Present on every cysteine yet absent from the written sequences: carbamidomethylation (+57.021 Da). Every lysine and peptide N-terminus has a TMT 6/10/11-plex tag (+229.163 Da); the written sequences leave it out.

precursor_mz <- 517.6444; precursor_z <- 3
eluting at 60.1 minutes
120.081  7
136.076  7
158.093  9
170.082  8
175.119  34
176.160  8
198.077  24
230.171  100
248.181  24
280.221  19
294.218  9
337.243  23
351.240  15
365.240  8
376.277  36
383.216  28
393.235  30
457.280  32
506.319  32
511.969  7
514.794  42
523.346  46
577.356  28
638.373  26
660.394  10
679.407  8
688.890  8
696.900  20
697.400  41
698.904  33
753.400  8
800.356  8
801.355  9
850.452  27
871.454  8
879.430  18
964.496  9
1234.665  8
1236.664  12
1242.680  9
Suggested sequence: KNPDDFK - 99%
Theoretical neutral mass: 1549.9073 Da | Precursor error: +2.6 ppm | Matched intensity: 47% | Cleavages seen: 6 of 6 | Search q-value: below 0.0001 | Order not fixed by the main ion series: none
Matched peaks:
120.081  7 (imm. F)
136.076  7 (?)
158.093  9 (?)
170.082  8 (?)
175.119  34 (?)
176.160  8 (?)
198.077  24 (?)
230.171  100 (intact tag)
248.181  24 (?)
280.221  19 (?)
294.218  9 (b1^2)
337.243  23 (?)
351.240  15 (b2^2)
365.240  8 (?)
376.277  36 (y1)
383.216  28 (?)
393.235  30 (?)
457.280  32 (b4^2)
506.319  32 (y2-NH3)
511.969  7 (precursor-NH3^3)
514.794  42 (b5^2)
523.346  46 (y2)
577.356  28 (?)
638.373  26 (y3)
660.394  10 (?)
679.407  8 (?)
688.890  8 (?)
696.900  20 (?)
697.400  41 (?)
698.904  33 (?)
753.400  8 (y4)
800.356  8 (?)
801.355  9 (?)
850.452  27 (y5)
871.454  8 (?)
879.430  18 (?)
964.496  9 (y6)
1234.665  8 (?)
1236.664  12 (?)
1242.680  9 (?)

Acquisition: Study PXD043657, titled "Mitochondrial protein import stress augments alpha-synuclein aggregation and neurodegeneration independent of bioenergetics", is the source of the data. The sample was sourced from Mus musculus. Digestion enzyme: trypsin. What were the spectra measured on? Orbitrap Fusion Lumos.